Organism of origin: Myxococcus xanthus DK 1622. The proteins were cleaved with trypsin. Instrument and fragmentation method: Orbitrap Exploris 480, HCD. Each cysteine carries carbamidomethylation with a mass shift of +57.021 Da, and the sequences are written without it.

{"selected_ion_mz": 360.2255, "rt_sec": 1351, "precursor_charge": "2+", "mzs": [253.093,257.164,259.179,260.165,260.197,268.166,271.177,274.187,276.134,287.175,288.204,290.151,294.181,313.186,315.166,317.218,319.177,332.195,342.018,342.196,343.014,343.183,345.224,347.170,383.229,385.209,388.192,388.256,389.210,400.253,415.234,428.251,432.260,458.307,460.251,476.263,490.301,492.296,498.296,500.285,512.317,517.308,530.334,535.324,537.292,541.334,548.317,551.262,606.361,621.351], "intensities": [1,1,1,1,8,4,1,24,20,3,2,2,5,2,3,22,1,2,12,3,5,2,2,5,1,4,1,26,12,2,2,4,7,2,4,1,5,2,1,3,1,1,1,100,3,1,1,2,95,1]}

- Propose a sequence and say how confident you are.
  LAFAGIK - 0.98

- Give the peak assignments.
  260.197 y2 | 268.166 y5(2+) | 276.134 int. FAG | 290.151 int. AFA | 317.218 y3 | 332.195 b3 | 347.170 int. AFAG | 388.256 y4 | 432.260 a5 | 460.251 b5 | 535.324 y5 | 606.361 y6

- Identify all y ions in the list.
  y2, y3, y4, y5 and y6.

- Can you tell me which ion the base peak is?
  m/z 535.324 represents y5, namely the last 5 residues (FAGIK), charge 1+.

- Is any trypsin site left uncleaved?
  Missed cleavages: none.